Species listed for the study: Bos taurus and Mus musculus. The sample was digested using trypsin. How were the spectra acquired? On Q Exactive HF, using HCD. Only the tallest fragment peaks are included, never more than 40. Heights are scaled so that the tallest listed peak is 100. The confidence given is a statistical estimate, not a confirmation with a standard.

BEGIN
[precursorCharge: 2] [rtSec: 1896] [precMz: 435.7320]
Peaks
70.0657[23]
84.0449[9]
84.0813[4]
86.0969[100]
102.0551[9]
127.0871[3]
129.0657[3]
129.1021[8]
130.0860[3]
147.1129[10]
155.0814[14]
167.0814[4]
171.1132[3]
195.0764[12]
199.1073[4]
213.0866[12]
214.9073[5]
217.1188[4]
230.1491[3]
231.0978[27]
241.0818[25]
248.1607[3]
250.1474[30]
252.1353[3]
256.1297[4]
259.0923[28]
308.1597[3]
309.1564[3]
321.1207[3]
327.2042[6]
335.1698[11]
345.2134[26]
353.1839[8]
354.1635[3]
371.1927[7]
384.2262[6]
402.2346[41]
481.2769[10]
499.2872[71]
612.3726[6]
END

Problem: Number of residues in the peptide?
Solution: Number of residues: 8.

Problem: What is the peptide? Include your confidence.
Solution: EELPGPTK
Est. probability: 0.99

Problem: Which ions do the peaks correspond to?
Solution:
* 86.0969 = imm(L/I)
* 499.2872 = y(5)
* 402.2346 = y(4)
* 250.1474 = y(5)++
* 259.0923 = b(2)
* 231.0978 = a(2)
* 345.2134 = y(3)
* 241.0818 = b(2)-H2O
* 70.0657 = imm(P)
* 155.0814 = internal PG
* 147.1129 = y(1)
* 481.2769 = y(5)-H2O
* 84.0449 = imm(E-H2O)
* 102.0551 = a(1)
* 353.1839 = internal PGPT
* 129.1021 = y(1)-H2O
* 612.3726 = y(6)
* 384.2262 = y(4)-H2O
* 327.2042 = y(3)-H2O
* 256.1297 = internal GPT
* 199.1073 = internal PT
* 84.0813 = imm(K-NH3)
* 130.0860 = y(1)-NH3
* 171.1132 = internal PT-CO
* 230.1491 = y(2)-H2O
* 248.1607 = y(2)
* 127.0871 = internal PG-CO
* 354.1635 = b(3)-H2O
* 252.1353 = internal PGP

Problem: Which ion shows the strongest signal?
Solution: You are looking at imm(L/I) at m/z 86.0969, which corresponds to the immonium ion of leucine or isoleucine.